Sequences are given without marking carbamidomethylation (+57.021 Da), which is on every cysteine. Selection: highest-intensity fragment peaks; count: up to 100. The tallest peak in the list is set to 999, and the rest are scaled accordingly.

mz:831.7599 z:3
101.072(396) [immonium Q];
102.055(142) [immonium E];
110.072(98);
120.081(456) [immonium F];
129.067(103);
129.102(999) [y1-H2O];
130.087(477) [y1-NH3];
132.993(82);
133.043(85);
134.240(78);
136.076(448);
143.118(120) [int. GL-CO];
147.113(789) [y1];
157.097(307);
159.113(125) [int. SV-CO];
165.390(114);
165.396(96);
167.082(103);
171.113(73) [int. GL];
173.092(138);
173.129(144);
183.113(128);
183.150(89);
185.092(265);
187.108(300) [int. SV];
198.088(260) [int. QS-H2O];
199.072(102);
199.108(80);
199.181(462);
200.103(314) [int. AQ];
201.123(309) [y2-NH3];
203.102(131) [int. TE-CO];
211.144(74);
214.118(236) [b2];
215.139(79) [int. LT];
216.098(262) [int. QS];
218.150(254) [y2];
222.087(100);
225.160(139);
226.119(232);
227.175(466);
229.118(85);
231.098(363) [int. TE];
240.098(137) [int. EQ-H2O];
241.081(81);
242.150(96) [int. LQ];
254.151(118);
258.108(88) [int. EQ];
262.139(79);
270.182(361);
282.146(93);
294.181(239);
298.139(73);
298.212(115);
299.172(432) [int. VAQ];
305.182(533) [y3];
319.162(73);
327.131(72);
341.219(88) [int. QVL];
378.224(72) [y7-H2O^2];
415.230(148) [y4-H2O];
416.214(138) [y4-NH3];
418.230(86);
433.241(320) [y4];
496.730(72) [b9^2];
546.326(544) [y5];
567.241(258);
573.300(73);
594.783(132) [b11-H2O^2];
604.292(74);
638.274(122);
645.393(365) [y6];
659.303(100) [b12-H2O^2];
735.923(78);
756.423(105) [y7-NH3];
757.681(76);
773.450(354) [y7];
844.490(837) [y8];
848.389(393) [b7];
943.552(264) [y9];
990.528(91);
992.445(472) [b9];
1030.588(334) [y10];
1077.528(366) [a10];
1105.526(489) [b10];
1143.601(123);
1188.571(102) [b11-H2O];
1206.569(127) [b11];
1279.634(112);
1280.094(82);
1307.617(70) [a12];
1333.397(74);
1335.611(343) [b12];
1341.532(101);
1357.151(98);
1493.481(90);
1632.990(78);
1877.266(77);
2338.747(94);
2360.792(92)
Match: VNFRTDDSGLTEQSVAQVLQSAK
Confidence in the match: 99%
Formula: C105H173N31O39; Monoisotopic mass: 2492.2507 Da; Precursor error: +2.9 ppm; Matched intensity: 65%; Cleavages seen: 16 of 22; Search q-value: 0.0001; Stretches of unproven order: V1-N2, F3-D7, S8-G9

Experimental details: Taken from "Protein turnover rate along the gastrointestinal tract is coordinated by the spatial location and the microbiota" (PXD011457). Sample organism: Mus musculus. Sample details: fraction: SAX fraction pH 3. enzyme=trypsin. MS2 fragmentation method: HCD.